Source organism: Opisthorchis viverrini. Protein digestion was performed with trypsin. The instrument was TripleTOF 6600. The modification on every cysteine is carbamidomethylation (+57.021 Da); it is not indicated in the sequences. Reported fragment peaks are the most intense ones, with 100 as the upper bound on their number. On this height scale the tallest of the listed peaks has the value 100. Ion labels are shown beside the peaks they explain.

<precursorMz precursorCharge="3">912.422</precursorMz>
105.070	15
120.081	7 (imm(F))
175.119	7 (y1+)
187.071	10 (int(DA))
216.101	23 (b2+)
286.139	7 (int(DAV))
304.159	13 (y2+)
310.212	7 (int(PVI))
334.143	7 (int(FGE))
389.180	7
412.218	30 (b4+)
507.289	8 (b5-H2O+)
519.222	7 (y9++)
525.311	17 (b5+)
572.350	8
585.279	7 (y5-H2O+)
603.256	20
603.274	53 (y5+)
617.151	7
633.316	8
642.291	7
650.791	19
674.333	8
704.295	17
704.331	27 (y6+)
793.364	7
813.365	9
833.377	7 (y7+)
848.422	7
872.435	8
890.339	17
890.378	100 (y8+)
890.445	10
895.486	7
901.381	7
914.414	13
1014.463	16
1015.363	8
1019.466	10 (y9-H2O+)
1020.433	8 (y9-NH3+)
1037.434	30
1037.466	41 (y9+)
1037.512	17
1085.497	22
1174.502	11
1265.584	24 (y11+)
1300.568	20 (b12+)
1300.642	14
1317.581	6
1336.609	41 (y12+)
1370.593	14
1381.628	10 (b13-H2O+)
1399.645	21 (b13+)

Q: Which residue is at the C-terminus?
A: Arginine [R].

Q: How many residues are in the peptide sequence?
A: It has 25 residues.

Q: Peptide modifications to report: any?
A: Negative.

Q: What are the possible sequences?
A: SQPVICDLNSDAVADIFGETPSDER - 99%

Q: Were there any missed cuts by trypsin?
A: Missed sites: 0.

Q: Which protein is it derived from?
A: FG-GAP repeat protein (X801_04019, A0A1S8X062), residues 490 to 514 (shared; other genes: 1).